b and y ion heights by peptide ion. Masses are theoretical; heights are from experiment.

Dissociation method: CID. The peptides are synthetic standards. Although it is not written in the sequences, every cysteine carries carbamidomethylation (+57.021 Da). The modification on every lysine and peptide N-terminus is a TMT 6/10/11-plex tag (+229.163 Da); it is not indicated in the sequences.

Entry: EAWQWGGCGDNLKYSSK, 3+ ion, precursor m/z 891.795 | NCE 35
359.213 110 [b1+]
376.276 88 [y1+]
430.250 143 [b2+]
463.308 77 [y2+]
535.834 99 [y5++]
550.340 187 [y3+]
592.376 110 [y6++]
616.329 176 [b3+]
649.398 999 [y7++]
706.911 33 [y8++]
713.403 252 [y4+]
735.422 99 [y9++]
744.388 329 [b4+]
815.437 77 [y10++]
843.948 88 [y11++]
872.459 505 [y12++]
930.467 132 [b5+]
965.498 428 [y13++]
980.991 307 [b13++]
987.489 88 [b6+]
1029.528 176 [y14++]
1044.510 77 [b7+]
1062.522 187 [b14++]
1070.661 88 [y5+]
1106.038 110 [b15++]
1122.567 252 [y15++]
1149.554 55 [b16++]
1158.086 340 [y16++]
1183.745 22 [y6+]
1204.541 77 [b8+]
1261.562 44 [b9+]
1297.788 44 [y7+]
1376.589 395 [b10+]
1469.836 22 [y9+]
1490.632 44 [b11+]
1603.716 22 [b12+]
1743.910 33 [y12+]

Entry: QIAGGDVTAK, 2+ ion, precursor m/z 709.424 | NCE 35
358.229 619 [b1+]
376.276 370 [y1+]
381.732 10 [y5++]
438.753 20 [y7++]
447.313 210 [y2+]
471.313 500 [b2+]
474.272 30 [y8++]
530.814 20 [y9++]
542.350 480 [b3+]
548.361 280 [y3+]
599.371 190 [b4+]
647.429 999 [y4+]
656.393 350 [b5+]
762.456 120 [y5+]
771.420 919 [b6+]
819.477 180 [y6+]
870.488 180 [b7+]
876.499 649 [y7+]
947.536 819 [y8+]
971.536 140 [b8+]
1042.573 260 [b9+]
1060.620 769 [y9+]

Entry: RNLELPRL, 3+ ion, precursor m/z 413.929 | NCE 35
193.639 100 [b1++]
250.661 200 [b2++]
370.737 999 [y6++]
371.724 699 [b4++]
385.256 599 [y3+]
386.271 200 [b1+]
428.266 500 [b5++]
498.340 500 [y4+]
627.382 200 [y5+]
740.466 100 [y6+]

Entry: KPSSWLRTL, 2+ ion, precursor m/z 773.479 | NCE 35
389.251 20 [y3+]
429.776 20 [b4++]
502.335 20 [y4+]
522.816 130 [b5++]
579.358 180 [b6++]
587.428 669 [b1+]
657.408 599 [b7++]
684.481 10 [b2+]
688.414 40 [y5+]
707.932 170 [b8++]
858.545 30 [b4+]
862.478 20 [y7+]
959.531 999 [y8+]
1044.624 50 [b5+]
1157.708 70 [b6+]